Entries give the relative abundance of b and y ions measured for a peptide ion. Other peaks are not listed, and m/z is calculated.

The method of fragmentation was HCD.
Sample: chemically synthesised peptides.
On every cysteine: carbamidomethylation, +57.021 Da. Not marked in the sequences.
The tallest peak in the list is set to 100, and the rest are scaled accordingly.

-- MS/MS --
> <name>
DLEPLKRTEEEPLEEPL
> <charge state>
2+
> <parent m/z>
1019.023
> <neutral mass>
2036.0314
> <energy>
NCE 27
n;Ion m/z;intensity;assignment
1;132.102;6;y1
2;229.118;10;b2
3;229.155;72;y2
4;358.161;5;b3
5;358.197;4;y3
6;455.214;2;b4
7;487.240;1;y4
8;670.838;5;b11++
9;671.330;2;y11++
10;697.377;15;y6
11;719.365;6;b12++
12;775.907;12;b13++
13;826.419;6;y7
14;840.446;43;y14++
15;852.494;2;b7
16;904.967;100;y15++
17;953.476;10;b16++
18;961.509;7;y16++
19;1082.584;2;b9
20;1211.627;3;b10
21;1340.669;12;b11
22;1341.653;5;y11

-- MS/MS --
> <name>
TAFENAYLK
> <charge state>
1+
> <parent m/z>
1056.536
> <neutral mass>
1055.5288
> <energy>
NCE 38
n;Ion m/z;intensity;assignment
1;147.113;71;y1
2;173.092;100;b2
3;260.197;68;y2
4;320.160;58;b3
5;423.260;49;y3
6;449.203;23;b4
7;494.297;36;y4
8;563.246;15;b5
9;608.340;14;y5
10;634.283;59;b6

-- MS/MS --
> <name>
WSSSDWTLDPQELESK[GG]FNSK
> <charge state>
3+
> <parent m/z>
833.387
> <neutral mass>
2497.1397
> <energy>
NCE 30
n;Ion m/z;intensity;assignment
1;147.113;5;y1
2;234.145;11;y2
3;274.119;20;b2
4;348.188;16;y3
5;361.151;3;b3
6;412.717;2;y6++
7;448.183;4;b4
8;477.238;3;y7++
9;495.256;22;y4
10;533.780;5;y8++
11;563.210;12;b5
12;598.301;3;y9++
13;662.331;3;y10++
14;710.857;100;y11++
15;737.394;13;y5
16;749.289;7;b6
17;768.370;21;y12++
18;824.426;45;y6
19;824.912;6;y13++
20;850.337;3;b7
21;875.436;11;y14++
22;953.469;44;y7
23;963.421;4;b8
24;968.476;11;y15++
25;1025.990;2;y16++
26;1066.553;32;y8
27;1078.448;17;b9
28;1113.021;4;y18++
29;1156.537;4;y19++
30;1195.595;23;y9
31;1303.559;2;b11
32;1323.654;4;y10
33;1420.707;34;y11
34;1432.602;2;b12
35;1535.734;11;y12
36;1648.818;3;y13
37;1749.865;2;y14

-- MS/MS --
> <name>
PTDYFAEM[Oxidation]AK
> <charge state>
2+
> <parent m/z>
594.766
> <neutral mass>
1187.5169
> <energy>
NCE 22
n;Ion m/z;intensity;assignment
1;147.113;7;y1
2;199.108;52;b2
3;314.135;39;b3
4;365.185;12;y3
5;477.198;30;b4
6;494.228;12;y4
7;565.265;45;y5
8;624.266;17;b5
9;695.304;6;b6
10;712.333;47;y6
11;875.397;32;y7
12;990.424;100;y8
13;1091.471;57;y9

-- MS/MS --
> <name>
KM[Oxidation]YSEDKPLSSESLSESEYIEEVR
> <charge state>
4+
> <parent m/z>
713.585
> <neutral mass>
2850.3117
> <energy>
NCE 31
n;Ion m/z;intensity;assignment
1;175.119;20;y1
2;274.187;34;y2
3;276.138;5;b2
4;323.182;6;y5++
5;399.194;3;b10+++
6;403.230;26;y3
7;404.714;6;y6++
8;439.201;3;b3
9;500.229;2;b13+++
10;526.233;3;b4
11;532.273;100;y4
12;554.771;3;b9++
13;566.935;3;b15+++
14;598.287;4;b10++
15;641.803;3;b11++
16;645.357;77;y5
17;655.276;4;b5
18;706.324;15;b12++
19;749.840;20;b13++
20;770.303;10;b6
21;806.382;16;b14++
22;808.420;77;y6
23;849.898;9;b15++
24;898.398;7;b7
25;908.413;1;y23+++
26;914.419;11;b16++
27;937.463;18;y7
28;957.935;5;b17++
29;995.450;1;b8
30;1022.457;14;b18++
31;1024.495;25;y8
32;1103.988;4;b19++
33;1108.534;2;b9
34;1153.537;5;y9
35;1195.566;2;b10
36;1240.569;6;y10

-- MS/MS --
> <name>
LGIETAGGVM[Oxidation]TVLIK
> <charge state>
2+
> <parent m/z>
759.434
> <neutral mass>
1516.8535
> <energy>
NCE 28
n;Ion m/z;intensity;assignment
1;147.113;25;y1
2;171.113;19;b2
3;260.197;22;y2
4;284.197;36;b3
5;373.281;35;y3
6;413.239;35;b4
7;467.276;4;y9++
8;472.349;8;y4
9;502.794;5;y10++
10;514.287;11;b5
11;553.318;5;y11++
12;573.397;10;y5
13;585.324;14;b6
14;617.839;5;y12++
15;642.346;4;b7
16;674.381;6;y13++
17;699.367;2;b8
18;702.892;3;y14++
19;720.432;16;y6
20;798.436;3;b9
21;819.501;8;y7
22;876.522;24;y8
23;933.544;100;y9
24;945.471;2;b10
25;1004.581;55;y10
26;1046.519;1;b11
27;1105.629;58;y11
28;1145.587;3;b12
29;1234.671;27;y12
30;1258.671;3;b13
31;1371.755;1;b14
32;1404.777;2;y14

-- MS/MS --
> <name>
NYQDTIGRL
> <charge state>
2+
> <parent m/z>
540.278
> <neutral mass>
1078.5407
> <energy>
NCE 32
n;Ion m/z;intensity;assignment
1;278.114;15;b2
2;288.203;3;y2
3;345.224;31;y3
4;406.172;8;b3
5;458.309;17;y4
6;483.256;2;y8++
7;559.356;42;y5
8;674.383;80;y6
9;802.442;100;y7
10;965.505;4;y8

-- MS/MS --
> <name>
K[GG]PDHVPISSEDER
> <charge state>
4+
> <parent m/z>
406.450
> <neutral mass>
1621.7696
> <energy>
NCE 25
n;Ion m/z;intensity;assignment
1;175.119;25;y1
2;210.098;6;y3++
3;296.646;3;b4++
4;304.162;72;y2
5;318.135;10;y5++
6;346.180;31;b5++
7;390.191;5;y10+++
8;394.706;72;b6++
9;419.188;100;y3
10;451.248;39;b7++
11;494.764;18;b8++
12;538.280;13;b9++
13;548.231;38;y4
14;592.284;20;b4
15;635.263;32;y5
16;691.352;61;b5
17;722.295;19;y6
18;901.489;3;b7

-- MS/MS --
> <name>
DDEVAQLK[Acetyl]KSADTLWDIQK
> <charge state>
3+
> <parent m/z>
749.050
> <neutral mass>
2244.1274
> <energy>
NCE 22
n;Ion m/z;intensity;assignment
1;147.113;11;y1
2;231.061;10;b2
3;275.171;7;y2
4;360.104;44;b3
5;459.172;29;b4
6;530.209;9;b5
7;689.362;68;y5
8;722.352;39;b13++
9;737.899;31;y12++
10;771.352;7;b7
11;778.894;12;b14++
12;794.441;38;y13++
13;802.446;21;y6
14;858.470;46;y14++
15;871.933;8;b15++
16;893.989;100;y15++
17;903.493;26;y7
18;943.523;47;y16++
19;1008.044;16;y17++
20;1018.520;37;y8
21;1089.557;8;y9
22;1176.589;11;y10

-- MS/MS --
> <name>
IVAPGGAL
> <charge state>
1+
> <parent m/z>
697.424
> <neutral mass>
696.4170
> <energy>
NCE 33
n;Ion m/z;intensity;assignment
1;132.102;2;y1
2;203.139;1;y2
3;213.160;8;b2
4;260.160;2;y3
5;284.197;3;b3
6;317.182;4;y4
7;414.235;100;y5
8;485.272;27;y6
9;495.293;2;b6
10;566.330;2;b7

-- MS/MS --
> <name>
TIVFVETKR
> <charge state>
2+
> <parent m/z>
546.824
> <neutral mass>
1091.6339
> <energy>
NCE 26
n;Ion m/z;intensity;assignment
1;175.119;6;y1
2;215.139;94;b2
3;303.214;2;y2
4;314.207;31;b3
5;316.690;3;y5++
6;390.224;14;y6++
7;404.262;7;y3
8;439.758;100;y7++
9;461.276;7;b4
10;496.300;8;y8++
11;533.304;23;y4
12;560.344;2;b5
13;632.373;31;y5
14;779.441;60;y6
15;878.509;73;y7